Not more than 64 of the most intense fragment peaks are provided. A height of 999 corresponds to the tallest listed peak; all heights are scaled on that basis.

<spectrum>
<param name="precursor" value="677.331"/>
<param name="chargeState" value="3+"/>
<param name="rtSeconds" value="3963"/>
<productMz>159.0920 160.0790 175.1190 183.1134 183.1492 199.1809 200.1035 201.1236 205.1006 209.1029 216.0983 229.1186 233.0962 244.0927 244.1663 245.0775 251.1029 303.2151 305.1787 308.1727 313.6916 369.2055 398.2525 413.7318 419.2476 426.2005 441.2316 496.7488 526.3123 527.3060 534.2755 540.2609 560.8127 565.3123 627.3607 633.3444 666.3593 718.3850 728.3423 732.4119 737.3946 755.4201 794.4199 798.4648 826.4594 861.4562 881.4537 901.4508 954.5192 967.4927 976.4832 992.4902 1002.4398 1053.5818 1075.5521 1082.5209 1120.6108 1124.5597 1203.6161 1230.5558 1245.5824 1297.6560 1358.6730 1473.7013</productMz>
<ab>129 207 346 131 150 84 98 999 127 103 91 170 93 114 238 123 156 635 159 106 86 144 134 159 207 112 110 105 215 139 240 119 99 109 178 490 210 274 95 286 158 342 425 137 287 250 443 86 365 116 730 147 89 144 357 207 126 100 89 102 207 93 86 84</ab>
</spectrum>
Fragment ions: y2 +PK at 244.1663, y8 at 967.4927, y9 +D at 1082.5209, y10 +Y at 1245.5824, y11 +L at 1358.6730, y12 +D at 1473.7013, y16^2 at 901.4508, b2 +DL at 229.1186, y12-18^2 at 728.3423, b5-18 at 426.2005, a2 at 201.1236
Candidates:
#1 DLGGTLDLYDTDEHLQPK | 90%
PTMs: none | Formula: C88H136N22O33 | Bonds covered: 7 of 17 | Source protein: Prolyl 3-hydroxylase OGFOD1 (Ogfod1, Q3U0K8) | Observed mass: 2028.971 Da
Likely co-fragmented peptide: RLQQTQAQVDEVVDIMR, charge 3, m/z 677.02; its peaks: y1 at 175.1190, b3 at 398.2525, y3 at 419.2476, b4 at 526.3123, y4 at 534.2755, b5 at 627.3607, y5 at 633.3444, y6 at 732.4119, b6 at 755.4201, b7 at 826.4594, y7 at 861.4562, b8 at 954.5192, y8 at 976.4832, y9 at 1075.5521, y10 at 1203.6161, b11 at 1297.6560

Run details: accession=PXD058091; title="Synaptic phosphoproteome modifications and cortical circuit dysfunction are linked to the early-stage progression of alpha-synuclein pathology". Sample source (organism): Mus musculus. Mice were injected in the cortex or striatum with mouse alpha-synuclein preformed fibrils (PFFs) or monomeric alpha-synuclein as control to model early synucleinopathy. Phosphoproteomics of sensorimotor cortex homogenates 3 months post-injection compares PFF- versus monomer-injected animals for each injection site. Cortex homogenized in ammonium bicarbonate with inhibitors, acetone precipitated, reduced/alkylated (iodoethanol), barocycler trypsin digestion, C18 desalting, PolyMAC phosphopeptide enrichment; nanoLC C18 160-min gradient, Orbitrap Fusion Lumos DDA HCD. Sample details: strain: C57; material: sensorimotor cortex homogenate; treatment: alpha-synuclein preformed fibrils; time: 3 months post-injection; extract: phosphopeptide enrichment (PolyMAC). Proteolysis: trypsin. MS/MS on Orbitrap Fusion Lumos, fragmentation by HCD.